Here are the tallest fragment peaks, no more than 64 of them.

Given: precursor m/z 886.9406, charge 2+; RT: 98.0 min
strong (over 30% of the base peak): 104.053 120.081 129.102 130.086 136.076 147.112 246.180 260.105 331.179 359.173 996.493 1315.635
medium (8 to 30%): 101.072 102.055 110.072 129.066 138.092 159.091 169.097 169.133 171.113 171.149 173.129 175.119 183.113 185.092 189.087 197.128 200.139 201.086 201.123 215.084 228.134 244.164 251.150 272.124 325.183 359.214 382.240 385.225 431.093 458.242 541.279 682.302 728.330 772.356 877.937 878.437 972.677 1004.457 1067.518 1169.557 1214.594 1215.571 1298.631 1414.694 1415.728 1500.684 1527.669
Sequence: AGMVVTFAPSNVTTEVK plus a sodium ion in place of a proton (+21.982 Da), site not determined
Estimated probability: 90%
Alternative assignments: -
Assigned peaks:
m/z 260.105: b3
m/z 104.053: imm. M
m/z 129.102: y1-H2O
m/z 359.173: b4
m/z 130.086: y1-NH3
m/z 147.112: y1
m/z 1315.635: y12
m/z 331.179: a4
m/z 996.493: y9
m/z 246.180: y2
m/z 120.081: imm. F
m/z 1067.518: y10
m/z 201.123: internal-VT
m/z 1214.594: y11
m/z 183.113: internal-VT-H2O
m/z 1298.631: y12-NH3
m/z 173.129: internal-VT-CO
m/z 878.437: parent-NH3^2
m/z 101.072: a2
m/z 129.066: b2
m/z 877.937: parent-H2O^2
m/z 185.092: internal-PS
m/z 541.279: b6-H2O
m/z 458.242: b5
m/z 169.097: internal-AP

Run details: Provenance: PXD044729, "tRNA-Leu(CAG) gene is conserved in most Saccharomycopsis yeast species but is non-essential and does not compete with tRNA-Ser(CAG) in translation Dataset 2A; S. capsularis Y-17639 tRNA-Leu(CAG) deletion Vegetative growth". The analysed material came from Saccharomycopsis capsularis. Recorded for this sample: strain: NRRL Y-17639; genotype: tRNA-Leu(CAG) deletion; material: cells; medium: YPD agar; time: 3 days vegetative growth. For digestion, trypsin was used. Acquired on Q Exactive with HCD.